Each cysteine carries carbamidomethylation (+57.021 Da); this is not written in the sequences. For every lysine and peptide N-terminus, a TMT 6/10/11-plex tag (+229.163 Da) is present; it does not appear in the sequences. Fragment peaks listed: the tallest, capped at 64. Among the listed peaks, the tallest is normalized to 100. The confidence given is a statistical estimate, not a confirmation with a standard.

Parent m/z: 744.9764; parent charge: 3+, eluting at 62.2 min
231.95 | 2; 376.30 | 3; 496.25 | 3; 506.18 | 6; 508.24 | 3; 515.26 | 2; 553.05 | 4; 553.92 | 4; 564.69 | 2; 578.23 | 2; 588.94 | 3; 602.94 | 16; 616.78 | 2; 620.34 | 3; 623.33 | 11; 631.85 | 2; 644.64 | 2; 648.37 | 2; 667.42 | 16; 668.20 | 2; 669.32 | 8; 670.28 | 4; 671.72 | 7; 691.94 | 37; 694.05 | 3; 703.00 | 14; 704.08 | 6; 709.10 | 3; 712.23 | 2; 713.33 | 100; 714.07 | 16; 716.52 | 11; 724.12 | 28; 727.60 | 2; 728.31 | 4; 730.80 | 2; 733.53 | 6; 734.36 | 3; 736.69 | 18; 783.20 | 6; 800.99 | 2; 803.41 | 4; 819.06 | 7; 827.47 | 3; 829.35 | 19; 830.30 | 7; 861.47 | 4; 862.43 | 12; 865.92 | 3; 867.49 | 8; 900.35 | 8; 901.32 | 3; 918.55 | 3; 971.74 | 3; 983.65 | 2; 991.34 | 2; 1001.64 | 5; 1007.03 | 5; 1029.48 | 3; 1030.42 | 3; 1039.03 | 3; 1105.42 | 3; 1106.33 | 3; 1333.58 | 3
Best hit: DCDLQEDVEACYNCGR 0.90
Mods: only the fixed ones
Calculated mass: 2231.9085 Da
Matched intensity: 24%
Cleavages seen: 7 of 15
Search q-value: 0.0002
Source protein: Isoform 5 of CCHC-type zinc finger nucleic acid binding protein (CNBP, P62633-5)
Organism: Homo sapiens
Neutral mass: 2231.907 Da
Explained peaks: 515.26 [y8²⁺], 564.69 [y9²⁺], 602.94 [b8²⁺], 620.34 [b3], 667.42 [b9²⁺], 669.32 [y5], 670.28 [y5+i], 703.00 [b10²⁺], 829.35 [y6], 830.30 [y6+i], 861.47 [b5], 900.35 [y7], 901.32 [y7+i], 1029.48 [y8], 1105.42 [b7], 1106.33 [b7+i], 1333.58 [b9]

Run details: Source organism: Homo sapiens. Digest: trypsin. These are CID spectra acquired on Orbitrap Fusion Lumos. Fragment masses are of low resolution, good to about 0.5 m/z.